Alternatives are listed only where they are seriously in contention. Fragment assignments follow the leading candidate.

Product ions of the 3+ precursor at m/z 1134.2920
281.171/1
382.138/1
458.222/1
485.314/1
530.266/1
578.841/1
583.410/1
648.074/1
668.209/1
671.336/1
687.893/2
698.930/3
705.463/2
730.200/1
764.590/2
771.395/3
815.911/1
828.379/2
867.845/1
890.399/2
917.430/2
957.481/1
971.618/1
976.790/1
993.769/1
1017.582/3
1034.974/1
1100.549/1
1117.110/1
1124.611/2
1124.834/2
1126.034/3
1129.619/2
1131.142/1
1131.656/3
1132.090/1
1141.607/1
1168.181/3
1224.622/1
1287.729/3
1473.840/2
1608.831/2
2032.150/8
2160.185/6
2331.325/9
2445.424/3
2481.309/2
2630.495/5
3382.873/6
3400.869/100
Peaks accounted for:
mz,ion
458.22,b5
485.31,y4
771.40,b8
1124.61,b22++
1131.14,y21++
1224.62,b13-NH3
2032.15,y19
2445.42,y23
2630.50,y25
3400.87,precursor
Putative peptide: TGDALAELGQLATQPEANIIKLPNISASVPQLK - 60%; or something else - 40%
Measured neutral mass: 3399.854 Da

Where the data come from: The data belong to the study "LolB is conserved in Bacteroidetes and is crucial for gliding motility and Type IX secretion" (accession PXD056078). The specimen is from Flavobacterium johnsoniae. Membranes pelleted by ultracentrifugation, inner membrane solubilized with N-lauroylsarcosine; FASP trypsin digestion; nanoElute2 60 min gradient, C18 25 cm column; timsTOF Pro PASEF; PEAKS label-free quantification. Cleavage enzyme: trypsin. What were the spectra measured on? timsTOF Pro.